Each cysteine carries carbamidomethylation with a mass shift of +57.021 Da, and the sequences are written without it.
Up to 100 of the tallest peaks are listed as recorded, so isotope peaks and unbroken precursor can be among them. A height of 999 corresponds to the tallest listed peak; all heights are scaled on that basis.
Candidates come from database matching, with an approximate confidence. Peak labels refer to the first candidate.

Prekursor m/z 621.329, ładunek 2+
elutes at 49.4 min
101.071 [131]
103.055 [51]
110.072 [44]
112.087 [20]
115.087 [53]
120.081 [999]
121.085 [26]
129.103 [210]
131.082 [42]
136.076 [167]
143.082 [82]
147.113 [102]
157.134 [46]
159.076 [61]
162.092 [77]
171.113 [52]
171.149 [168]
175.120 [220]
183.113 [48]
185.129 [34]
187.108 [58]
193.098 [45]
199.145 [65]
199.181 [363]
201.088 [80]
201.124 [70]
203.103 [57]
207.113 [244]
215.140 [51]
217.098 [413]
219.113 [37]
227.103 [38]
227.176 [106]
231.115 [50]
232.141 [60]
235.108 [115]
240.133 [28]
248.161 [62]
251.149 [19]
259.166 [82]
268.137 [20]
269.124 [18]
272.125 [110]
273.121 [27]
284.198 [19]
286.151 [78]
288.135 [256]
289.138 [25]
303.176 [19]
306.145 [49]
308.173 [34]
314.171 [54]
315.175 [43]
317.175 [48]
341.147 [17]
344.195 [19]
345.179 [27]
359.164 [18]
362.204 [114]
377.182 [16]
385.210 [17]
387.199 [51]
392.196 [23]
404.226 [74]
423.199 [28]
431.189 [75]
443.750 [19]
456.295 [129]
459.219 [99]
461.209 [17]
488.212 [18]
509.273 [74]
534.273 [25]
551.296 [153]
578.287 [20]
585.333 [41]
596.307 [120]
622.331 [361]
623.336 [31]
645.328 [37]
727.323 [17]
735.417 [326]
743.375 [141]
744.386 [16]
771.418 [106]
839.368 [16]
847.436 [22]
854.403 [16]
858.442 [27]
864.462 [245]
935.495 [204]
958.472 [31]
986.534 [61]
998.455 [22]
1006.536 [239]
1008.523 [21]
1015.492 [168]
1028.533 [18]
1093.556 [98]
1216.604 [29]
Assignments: 101.071 = immonium Q, 120.081 = immonium F, 121.085 = immonium F isotope, 129.103 = y1-H2O, 147.113 = y1, 199.181 = a2, 227.176 = b2, 248.161 = y2, 273.121 = internal GSQ, 284.198 = b3, 344.195 = y3-H2O, 345.179 = y3-NH3, 362.204 = y3, 509.273 = y4, 578.287 = y5-H2O, 596.307 = y5, 743.375 = y6, 854.403 = y7-NH3, 958.472 = y8, 998.455 = y9-NH3, 1015.492 = y9
Best candidate: ILGSQFSFNTK
How sure: 90%
Mods: none; Chemical formula: C57H88N14O17; Theoretical neutral mass: 1240.6452 Da; Intensity explained: 31%; From protein: V-type ATP synthase alpha chain (atpA, A0AA87NS60); Neutral mass: 1240.643 Da; Order not shown by the fragments: S4-Q5
Likely co-fragmented peptide: FSAAEIAFTQR/2 at m/z 620.82, with 175.120 = y1, 235.108 = b2, 306.145 = b3, 377.182 = b4, 404.226 = y3, 551.296 = y4, 622.331 = y5, 735.417 = y6, 864.462 = y7, 935.495 = y8, 1006.536 = y9

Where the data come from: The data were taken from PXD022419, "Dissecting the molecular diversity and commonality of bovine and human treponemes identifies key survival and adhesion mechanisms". Conditions of this sample: material: cell pellet. The proteins were cleaved with trypsin. Instrument: Q Exactive.